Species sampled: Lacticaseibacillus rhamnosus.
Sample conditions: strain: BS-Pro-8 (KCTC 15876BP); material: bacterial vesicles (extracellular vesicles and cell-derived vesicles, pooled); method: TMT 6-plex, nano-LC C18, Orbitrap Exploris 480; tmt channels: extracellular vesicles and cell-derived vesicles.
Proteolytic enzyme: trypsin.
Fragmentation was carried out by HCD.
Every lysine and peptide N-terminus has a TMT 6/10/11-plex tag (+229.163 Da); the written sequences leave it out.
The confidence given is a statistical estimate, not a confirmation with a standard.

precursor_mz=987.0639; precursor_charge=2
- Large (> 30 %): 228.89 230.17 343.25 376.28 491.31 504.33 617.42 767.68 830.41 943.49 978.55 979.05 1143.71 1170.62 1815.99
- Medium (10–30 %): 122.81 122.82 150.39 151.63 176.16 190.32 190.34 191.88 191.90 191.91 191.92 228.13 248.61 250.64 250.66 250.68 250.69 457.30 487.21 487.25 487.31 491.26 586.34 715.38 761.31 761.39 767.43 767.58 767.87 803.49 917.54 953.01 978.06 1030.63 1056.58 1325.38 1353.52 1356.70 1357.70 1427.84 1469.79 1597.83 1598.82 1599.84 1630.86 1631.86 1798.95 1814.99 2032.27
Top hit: LNEEDILNWLQK
Probability: 99%
PTMs: only the fixed ones
Molecular formula: C84[13C]8H147N19[15N]2O26
Calculated monoisotopic mass: 1972.1035 Da
Precursor mass error: +4.9 ppm
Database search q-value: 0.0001
Protein match: Small ribosomal subunit protein bS16 (rpsP, A0A0D6UCL0)
Organism: Lacticaseibacillus rhamnosus
Fragment annotation: [(230.17, "whole tag"), (830.41, "b5"), (979.05, "p-NH3^2 iso1"), (376.28, "y1"), (504.33, "y2"), (978.55, "p-NH3^2"), (943.49, "b6"), (1170.62, "b8"), (1143.71, "y7"), (343.25, "b1"), (617.42, "y3"), (586.34, "b3"), (1056.58, "b7"), (1030.63, "y6"), (803.49, "y4"), (457.30, "b2"), (1357.70, "b9 iso1"), (715.38, "b4"), (1598.82, "b11 iso1"), (1469.79, "b10"), (917.54, "y5"), (487.21, "internal-EEDI"), (1356.70, "b9"), (487.31, "y2-NH3"), (1631.86, "y11 iso1"), (1597.83, "b11"), (978.06, "p-H2O^2"), (1630.86, "y11"), (228.13, "internal-LN")]